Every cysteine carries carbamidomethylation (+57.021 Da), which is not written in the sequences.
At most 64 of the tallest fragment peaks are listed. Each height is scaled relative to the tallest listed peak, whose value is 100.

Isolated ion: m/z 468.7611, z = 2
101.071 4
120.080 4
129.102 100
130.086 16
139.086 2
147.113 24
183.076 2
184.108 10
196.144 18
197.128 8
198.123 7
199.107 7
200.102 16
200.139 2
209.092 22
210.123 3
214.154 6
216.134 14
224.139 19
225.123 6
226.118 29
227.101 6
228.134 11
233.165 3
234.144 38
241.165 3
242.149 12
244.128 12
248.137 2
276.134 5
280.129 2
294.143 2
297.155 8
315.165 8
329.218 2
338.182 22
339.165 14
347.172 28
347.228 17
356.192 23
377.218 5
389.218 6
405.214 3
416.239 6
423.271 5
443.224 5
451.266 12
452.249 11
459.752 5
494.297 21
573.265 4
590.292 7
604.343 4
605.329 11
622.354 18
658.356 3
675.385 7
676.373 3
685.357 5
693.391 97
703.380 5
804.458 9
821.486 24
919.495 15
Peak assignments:
mz,ion
147.113,y1 +K
234.144,y2 +S
347.228,y3 +L
494.297,y4 +F
622.354,y5 +Q
693.391,y6 +A
821.486,y7 +K
244.128,b2 +DK
315.165,b3 +A
443.224,b4 +Q
590.292,b5 +F
703.380,b6 +L
129.102,y1-H2O
130.086,y1-NH3
329.218,y3-H2O
604.343,y5-H2O
605.329,y5-NH3
675.385,y6-H2O
804.458,y7-NH3
226.118,b2-H2O
227.101,b2-NH3
297.155,b3-H2O
573.265,b5-NH3
216.134,a2
459.752,parent-H2O^2
200.102,AQ internal
200.139,KA internal
248.137,QF-CO internal
276.134,QF internal
347.172,AQF internal
389.218,QFL internal
101.071,Imm-Q
120.080,Imm-F
Putative peptide: DKAQFLSK - very high
PTMs: none
Share of listed intensity explained: 67%
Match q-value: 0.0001
Order not fixed by the main ion series: none

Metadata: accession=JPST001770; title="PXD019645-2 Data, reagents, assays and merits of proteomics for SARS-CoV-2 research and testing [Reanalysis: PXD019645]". Cleaved with trypsin. For these measurements the instrument was Orbitrap Fusion Lumos.